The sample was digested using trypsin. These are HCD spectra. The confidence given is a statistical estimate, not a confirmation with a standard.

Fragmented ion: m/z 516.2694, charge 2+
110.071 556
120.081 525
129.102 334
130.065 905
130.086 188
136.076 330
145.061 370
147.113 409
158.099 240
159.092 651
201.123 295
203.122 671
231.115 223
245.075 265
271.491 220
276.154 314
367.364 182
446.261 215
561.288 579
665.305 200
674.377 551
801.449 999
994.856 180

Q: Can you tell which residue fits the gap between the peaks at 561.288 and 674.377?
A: The gap is 113.089, which matches leucine or isoleucine (L/I), residue mass 113.084.

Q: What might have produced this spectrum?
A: EDIIDGIEK (0.99)

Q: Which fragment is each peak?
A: {"147.113": "y1", "276.154": "y2", "446.261": "y4", "561.288": "y5", "674.377": "y6", "245.075": "b2", "129.102": "y1-H2O", "130.086": "y1-NH3"}

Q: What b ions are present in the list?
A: b2.

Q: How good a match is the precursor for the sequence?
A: We calculate m/z 516.2664, so the error is +5.8 ppm.

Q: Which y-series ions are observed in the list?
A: y1, y2, y4, y5 and y6.